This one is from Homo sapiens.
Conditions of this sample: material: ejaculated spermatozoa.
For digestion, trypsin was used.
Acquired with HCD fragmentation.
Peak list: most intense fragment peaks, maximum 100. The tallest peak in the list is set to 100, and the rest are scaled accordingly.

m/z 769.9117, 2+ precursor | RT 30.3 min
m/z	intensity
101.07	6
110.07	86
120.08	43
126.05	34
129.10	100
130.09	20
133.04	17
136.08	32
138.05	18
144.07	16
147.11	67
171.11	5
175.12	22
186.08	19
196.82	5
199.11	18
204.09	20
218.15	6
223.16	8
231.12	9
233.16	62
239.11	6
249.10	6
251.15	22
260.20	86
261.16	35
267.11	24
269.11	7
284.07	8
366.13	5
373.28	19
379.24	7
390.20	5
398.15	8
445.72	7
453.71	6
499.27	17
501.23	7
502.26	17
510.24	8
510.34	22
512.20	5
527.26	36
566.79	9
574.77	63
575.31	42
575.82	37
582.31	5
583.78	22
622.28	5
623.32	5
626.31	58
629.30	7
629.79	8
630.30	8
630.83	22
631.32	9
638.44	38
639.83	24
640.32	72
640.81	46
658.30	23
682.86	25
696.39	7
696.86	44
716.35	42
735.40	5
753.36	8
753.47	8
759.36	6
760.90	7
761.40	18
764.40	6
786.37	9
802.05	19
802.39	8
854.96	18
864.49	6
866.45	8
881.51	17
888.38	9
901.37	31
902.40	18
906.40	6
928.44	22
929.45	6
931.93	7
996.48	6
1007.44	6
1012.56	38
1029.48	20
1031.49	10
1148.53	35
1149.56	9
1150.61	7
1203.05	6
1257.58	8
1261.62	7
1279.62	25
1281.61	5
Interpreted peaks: {"y1 +K": 147.11, "y2 +I": 260.20, "y3 +I": 373.28, "y4 +H": 510.34, "y5 +K": 638.44, "y6 +D": 753.47, "y7 +Q": 881.51, "y8 +M": 1012.56, "y9 2+ +H": 575.31, "y10 2+ +E": 639.83, "y11 2+ +L": 696.39, "b2 +FL": 261.16, "b3 +E": 390.20, "b4 +H": 527.26, "b5 +M": 658.30, "b6 +Q": 786.37, "b7 +D": 901.37, "b8 +K": 1029.48, "b9 2+ +H": 583.78, "b10 +I": 1279.62, "b10 2+": 640.32, "b11 2+ +I": 696.86, "y1-H2O": 129.10, "y1-NH3": 130.09, "y7-NH3": 864.49, "y9-NH3 2+": 566.79, "y10-H2O 2+": 630.83, "b9-H2O": 1148.53, "b9-H2O 2+": 574.77, "b10-H2O": 1261.62, "b10-H2O 2+": 631.32, "a2": 233.16, "a4": 499.27, "parent-H2O 2+": 760.90, "parent-NH3 2+": 761.40, "internal HI-CO": 223.16, "internal EH-CO": 239.11, "internal EH-H2O": 249.10, "internal HI": 251.15, "internal EH": 267.11, "internal HM": 269.11, "internal KHI": 379.24, "internal EHM": 398.15, "internal HMQD": 512.20, "Q immonium": 101.07, "H immonium": 110.07, "F immonium": 120.08}
Hits:
1. FLEHMQDKHIIK, 99%
Chemical formula: C70H111N19O18S; Precursor error: +0.9 ppm; Matched intensity: 64%; Bonds covered: 11 of 11; Protein match: Cilia- and flagella- associated protein 210 (CFAP210, Q0VFZ6); Position in protein: 272-283; Observed mass: 1537.809 Da; Order not fixed by the main ion series: none